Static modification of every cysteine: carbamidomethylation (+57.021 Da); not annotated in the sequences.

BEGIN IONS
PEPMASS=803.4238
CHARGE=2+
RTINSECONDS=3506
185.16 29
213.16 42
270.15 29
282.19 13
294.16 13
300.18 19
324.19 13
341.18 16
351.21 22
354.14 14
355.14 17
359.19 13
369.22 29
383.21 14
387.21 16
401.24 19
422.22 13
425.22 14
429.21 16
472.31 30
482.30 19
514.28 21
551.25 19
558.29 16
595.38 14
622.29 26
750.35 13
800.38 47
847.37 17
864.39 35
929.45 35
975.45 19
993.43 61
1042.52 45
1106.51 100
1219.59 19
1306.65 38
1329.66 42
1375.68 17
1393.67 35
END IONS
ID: VLSSILENQAEQM[Oxidation]K (prob. 0.99)
Modifications: oxidation on M13 | Share of listed intensity explained: 58% | Precursor neutral mass: 1604.833 Da | Order not fixed by the main ion series: V1-L2, E11-K14
Annotation: 185.16: a2 | 213.16: b2 | 369.22: b4-H2O | 401.24: internal LSSI | 482.30: b5-H2O | 551.25: y4 | 558.29: y5-CH4SO | 595.38: b6-H2O | 622.29: y5 | 750.35: y6 | 847.37: y7-NH3 | 864.39: y7 | 993.43: y8 | 1042.52: y9-CH4SO | 1106.51: y9 | 1219.59: y10 | 1306.65: y11 | 1375.68: y12-H2O | 1393.67: y12

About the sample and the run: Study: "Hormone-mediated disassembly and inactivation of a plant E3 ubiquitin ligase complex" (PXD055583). The sample was prepared from Arabidopsis thaliana. The proteins had been digested by trypsin. Acquisition was done on TripleTOF 5600.